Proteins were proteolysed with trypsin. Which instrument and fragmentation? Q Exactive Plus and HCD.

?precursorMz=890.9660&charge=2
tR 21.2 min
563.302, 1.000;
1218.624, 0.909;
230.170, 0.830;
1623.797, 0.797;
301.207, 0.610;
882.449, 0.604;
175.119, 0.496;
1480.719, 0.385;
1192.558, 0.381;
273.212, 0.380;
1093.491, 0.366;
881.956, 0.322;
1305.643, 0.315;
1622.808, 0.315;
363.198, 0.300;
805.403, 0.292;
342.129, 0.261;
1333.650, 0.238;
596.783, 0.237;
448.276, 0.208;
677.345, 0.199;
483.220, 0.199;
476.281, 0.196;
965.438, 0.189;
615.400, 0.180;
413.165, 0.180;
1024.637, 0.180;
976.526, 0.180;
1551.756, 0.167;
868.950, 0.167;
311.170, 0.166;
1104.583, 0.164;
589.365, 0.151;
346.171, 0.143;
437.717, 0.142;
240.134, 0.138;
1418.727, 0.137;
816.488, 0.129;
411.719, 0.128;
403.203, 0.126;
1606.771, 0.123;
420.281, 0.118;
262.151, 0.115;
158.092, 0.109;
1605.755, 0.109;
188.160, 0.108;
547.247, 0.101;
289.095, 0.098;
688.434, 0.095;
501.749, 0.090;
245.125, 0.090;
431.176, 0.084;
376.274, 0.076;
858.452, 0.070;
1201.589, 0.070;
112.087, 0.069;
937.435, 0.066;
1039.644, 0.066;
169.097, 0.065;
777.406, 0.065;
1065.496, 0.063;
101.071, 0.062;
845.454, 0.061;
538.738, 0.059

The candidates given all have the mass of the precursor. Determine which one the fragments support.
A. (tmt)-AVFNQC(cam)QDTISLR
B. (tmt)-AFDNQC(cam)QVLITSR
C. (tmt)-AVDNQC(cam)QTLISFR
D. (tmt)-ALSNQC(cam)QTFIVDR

Final answer: B, (tmt)-AFDNQC(cam)QVLITSR.

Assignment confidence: 99%
Assignments: 101.071 Imm-Q | 112.087 Imm-R-NH3 | 158.092 y1-NH3 | 175.119 y1 | 230.170 cleaved tag | 245.125 y2-NH3 | 262.151 y2 | 273.212 a1 | 289.095 int QC(cam) | 301.207 b1 | 346.171 y3-NH3 | 363.198 y3 | 420.281 a2 | 448.276 b2 | 476.281 y4 | 563.302 b3 | 589.365 y5 | 677.345 b4 | 688.434 y6 | 777.406 a5 | 805.403 b5 | 816.488 y7 | 881.956 precursor-H2O++ | 882.449 precursor-NH3++ | 937.435 a6 | 965.438 b6 | 976.526 y8 | 1065.496 a7 | 1093.491 b7 | 1104.583 y9 | 1192.558 b8 | 1201.589 y10-NH3 | 1218.624 y10 | 1305.643 b9 | 1333.650 y11 | 1418.727 b10 | 1480.719 y12